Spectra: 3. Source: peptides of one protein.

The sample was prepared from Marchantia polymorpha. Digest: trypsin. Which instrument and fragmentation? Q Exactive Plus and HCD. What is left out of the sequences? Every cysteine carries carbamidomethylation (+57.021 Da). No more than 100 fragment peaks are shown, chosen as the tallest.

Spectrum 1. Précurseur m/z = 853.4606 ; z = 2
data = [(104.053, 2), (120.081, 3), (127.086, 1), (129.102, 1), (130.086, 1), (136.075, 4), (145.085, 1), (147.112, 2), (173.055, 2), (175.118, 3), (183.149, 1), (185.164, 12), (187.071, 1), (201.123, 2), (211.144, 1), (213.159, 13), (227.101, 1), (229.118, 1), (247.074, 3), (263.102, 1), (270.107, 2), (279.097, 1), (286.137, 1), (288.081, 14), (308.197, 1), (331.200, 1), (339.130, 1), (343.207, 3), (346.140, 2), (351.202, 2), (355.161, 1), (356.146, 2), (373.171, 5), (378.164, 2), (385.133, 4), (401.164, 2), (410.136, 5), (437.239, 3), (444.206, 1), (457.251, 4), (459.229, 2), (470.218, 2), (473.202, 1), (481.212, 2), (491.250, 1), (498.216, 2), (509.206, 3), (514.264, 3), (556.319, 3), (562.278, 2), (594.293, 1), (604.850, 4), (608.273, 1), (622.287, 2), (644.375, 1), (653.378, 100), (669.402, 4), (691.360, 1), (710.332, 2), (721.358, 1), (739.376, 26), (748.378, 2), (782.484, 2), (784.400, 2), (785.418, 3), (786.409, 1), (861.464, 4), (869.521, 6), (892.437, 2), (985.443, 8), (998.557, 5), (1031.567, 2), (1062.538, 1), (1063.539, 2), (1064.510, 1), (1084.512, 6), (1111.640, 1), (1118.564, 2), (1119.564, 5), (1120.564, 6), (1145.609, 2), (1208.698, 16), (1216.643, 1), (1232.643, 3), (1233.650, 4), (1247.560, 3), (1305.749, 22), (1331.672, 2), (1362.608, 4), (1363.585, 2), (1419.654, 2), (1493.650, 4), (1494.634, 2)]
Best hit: GDDLPPIESIIVNPAR - confident, 99%
Assignments: 173.055 [b2], 175.118 [y1], 183.149 [int(LP-CO)], 185.164 [int(IV-CO)], 201.123 [int(SI)], 211.144 [int(LP)], 213.159 [int(IV)], 229.118 [int(DL)], 288.081 [b3], 308.197 [int(LPP)], 343.207 [y3], 373.171 [a4], 401.164 [b4], 437.239 [int(PPIE)], 457.251 [y4], 498.216 [b5], 556.319 [y5], 604.850 [y11++], 644.375 [y12-H2O++], 653.378 [y12++], 669.402 [y6], 782.484 [y7], 869.521 [y8], 998.557 [y9], 1111.640 [y10], 1208.698 [y11], 1305.749 [y12]
Likely also present: FDIDANGILSVTAQDK (2+, m/z 853.93): 147.112 [y1], 263.102 [b2], 562.278 [y5], 748.378 [y7], 861.464 [y8], 1031.567 [y10], 1145.609 [y11], 1216.643 [y12], 1331.672 [y13]

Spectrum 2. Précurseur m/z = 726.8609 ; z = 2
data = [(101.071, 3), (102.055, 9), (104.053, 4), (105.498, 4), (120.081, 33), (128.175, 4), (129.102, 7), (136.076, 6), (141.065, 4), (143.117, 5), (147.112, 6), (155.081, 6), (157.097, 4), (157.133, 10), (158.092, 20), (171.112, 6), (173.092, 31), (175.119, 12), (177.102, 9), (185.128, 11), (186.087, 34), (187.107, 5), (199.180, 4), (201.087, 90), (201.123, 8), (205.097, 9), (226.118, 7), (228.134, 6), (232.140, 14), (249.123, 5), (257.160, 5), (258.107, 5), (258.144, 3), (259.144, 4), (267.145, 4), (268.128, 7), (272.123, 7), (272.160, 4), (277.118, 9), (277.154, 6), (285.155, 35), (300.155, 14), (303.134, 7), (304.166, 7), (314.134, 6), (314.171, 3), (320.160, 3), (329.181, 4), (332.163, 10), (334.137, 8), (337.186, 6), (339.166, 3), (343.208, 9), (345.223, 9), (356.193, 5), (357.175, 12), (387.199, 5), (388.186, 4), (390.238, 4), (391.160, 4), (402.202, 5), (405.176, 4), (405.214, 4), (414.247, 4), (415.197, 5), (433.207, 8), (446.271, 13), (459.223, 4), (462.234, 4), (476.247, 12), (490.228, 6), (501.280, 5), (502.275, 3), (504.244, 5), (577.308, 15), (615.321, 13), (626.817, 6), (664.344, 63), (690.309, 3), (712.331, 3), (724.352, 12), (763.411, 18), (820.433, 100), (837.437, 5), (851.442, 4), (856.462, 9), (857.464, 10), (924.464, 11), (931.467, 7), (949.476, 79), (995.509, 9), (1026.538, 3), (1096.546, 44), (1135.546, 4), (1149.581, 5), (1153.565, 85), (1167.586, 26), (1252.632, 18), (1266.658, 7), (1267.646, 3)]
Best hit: AEVGFEGVSMTLGR - confident, 99%
Assignments: 102.055 [Imm-E], 104.053 [Imm-M], 120.081 [Imm-F], 129.102 [int(VG-CO)], 143.117 [int(LG-CO)], 157.097 [int(VG)], 158.092 [y1-NH3], 171.112 [int(LG)], 173.092 [a2], 175.119 [y1], 177.102 [int(GF-CO)], 187.107 [int(VS)], 201.087 [b2], 205.097 [int(GF)], 232.140 [y2], 249.123 [int(FE-CO)], 272.160 [a3], 277.118 [int(FE)], 300.155 [b3], 304.166 [int(VGF)], 329.181 [a4], 334.137 [int(GFE)], 339.166 [b4-H2O], 345.223 [y3], 357.175 [b4], 391.160 [int(GFEG)], 433.207 [int(EVGF)], 446.271 [y4], 476.247 [a5], 504.244 [b5], 577.308 [y5], 626.817 [y12++], 664.344 [y6], 690.309 [b7], 763.411 [y7], 820.433 [y8], 931.467 [y9-H2O], 949.476 [y9], 1096.546 [y10], 1135.546 [y11-H2O], 1153.565 [y11], 1252.632 [y12]

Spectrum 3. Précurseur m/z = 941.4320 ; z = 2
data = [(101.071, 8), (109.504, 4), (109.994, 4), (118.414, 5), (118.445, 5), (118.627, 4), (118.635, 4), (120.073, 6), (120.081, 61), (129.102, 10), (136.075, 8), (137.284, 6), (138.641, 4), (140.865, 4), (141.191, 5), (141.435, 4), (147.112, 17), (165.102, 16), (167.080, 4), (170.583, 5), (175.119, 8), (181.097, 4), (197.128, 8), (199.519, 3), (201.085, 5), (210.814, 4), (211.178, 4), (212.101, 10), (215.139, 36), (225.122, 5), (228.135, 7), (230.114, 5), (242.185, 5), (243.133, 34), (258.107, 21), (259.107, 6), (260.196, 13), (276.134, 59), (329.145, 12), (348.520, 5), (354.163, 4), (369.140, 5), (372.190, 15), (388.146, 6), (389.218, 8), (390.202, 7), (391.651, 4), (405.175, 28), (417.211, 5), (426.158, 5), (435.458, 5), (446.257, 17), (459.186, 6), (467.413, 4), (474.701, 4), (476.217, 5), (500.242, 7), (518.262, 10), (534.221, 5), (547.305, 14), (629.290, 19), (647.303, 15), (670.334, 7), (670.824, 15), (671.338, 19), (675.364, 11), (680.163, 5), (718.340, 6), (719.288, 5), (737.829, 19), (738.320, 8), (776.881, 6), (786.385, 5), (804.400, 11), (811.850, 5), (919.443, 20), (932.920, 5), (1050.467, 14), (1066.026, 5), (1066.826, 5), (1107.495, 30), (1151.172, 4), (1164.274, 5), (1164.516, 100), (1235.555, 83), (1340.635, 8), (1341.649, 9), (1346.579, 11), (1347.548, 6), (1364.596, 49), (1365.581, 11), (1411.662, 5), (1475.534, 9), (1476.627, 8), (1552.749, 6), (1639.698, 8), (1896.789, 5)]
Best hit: EIFQEAGGMDEQTGEIK - confident, 99%
Assignments: 101.071 [Imm-Q], 120.081 [Imm-F], 129.102 [y1-H2O], 147.112 [y1], 201.085 [int(EA)], 212.101 [int(QT-H2O)], 215.139 [a2], 225.122 [b2-H2O], 230.114 [int(QT)], 242.185 [y2-H2O], 243.133 [b2], 258.107 [int(QE)], 260.196 [y2], 276.134 [int(FQ)], 329.145 [int(QEA)], 372.190 [b3-H2O], 389.218 [int(IFQ)], 390.202 [b3], 405.175 [int(FQE)], 446.257 [y4], 518.262 [b4], 547.305 [y5], 629.290 [b5-H2O], 647.303 [b5], 675.364 [y6], 718.340 [b6], 737.829 [y14-H2O++], 738.320 [y14-NH3++], 804.400 [y7], 811.850 [y15-NH3++], 919.443 [y8], 932.920 [parent-NH3++], 1050.467 [y9], 1107.495 [y10], 1164.516 [y11], 1235.555 [y12], 1346.579 [y13-H2O], 1364.596 [y13]

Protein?
Plastid lipid-associated protein/fibrillin conserved domain-containing protein (AXG93_3817s1230, A0A176W0G1).

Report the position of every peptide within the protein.
AEVGFEGVSMTLGR (167-180), GDDLPPIESIIVNPAR (226-241), EIFQEAGGMDEQTGEIK (273-289).

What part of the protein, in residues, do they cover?
Residues covered: 47; residues in the protein: 314; coverage: 15%.